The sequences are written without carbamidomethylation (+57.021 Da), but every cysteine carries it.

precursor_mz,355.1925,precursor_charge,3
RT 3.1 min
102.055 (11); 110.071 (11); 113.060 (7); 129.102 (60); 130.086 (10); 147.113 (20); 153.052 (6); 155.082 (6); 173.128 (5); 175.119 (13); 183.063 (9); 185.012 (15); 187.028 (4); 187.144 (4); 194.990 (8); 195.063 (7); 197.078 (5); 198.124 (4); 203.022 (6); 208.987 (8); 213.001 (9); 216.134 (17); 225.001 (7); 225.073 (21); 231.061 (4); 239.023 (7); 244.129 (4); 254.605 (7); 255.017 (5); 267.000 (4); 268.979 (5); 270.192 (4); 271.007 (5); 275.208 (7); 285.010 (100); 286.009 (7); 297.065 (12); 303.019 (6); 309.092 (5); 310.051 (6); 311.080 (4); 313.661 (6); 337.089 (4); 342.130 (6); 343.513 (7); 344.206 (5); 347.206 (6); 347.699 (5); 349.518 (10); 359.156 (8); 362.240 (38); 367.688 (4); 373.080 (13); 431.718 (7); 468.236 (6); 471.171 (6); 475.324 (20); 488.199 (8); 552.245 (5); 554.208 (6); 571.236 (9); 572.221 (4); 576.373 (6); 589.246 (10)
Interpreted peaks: y1 = 147.11 | y2 = 275.21 | y3 = 362.24 | y4 = 475.32 | y5 = 576.37 | y8²⁺ = 468.24 | b2 = 244.13 | b3 = 359.16 | b4 = 488.20 | b5 = 589.25 | y1-H2O = 129.10 | y1-NH3 = 130.09 | y6-H2O²⁺ = 344.21 | b3-NH3 = 342.13 | b4-NH3 = 471.17 | b5-H2O = 571.24 | b5-NH3 = 572.22 | a2 = 216.13 | precursor-NH3³⁺ = 349.52 | immonium E = 102.06
Best match: KDDETLSKK
Estimated probability: 99%
Elemental formula: C44H78N12O18
Calculated monoisotopic mass: 1062.5557 Da
Precursor mass error: -0.0 ppm
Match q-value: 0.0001
Residues whose order the peaks leave open: none

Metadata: The digest was prepared with trypsin. Fragment spectra were generated by HCD and measured on Orbitrap Exploris 480.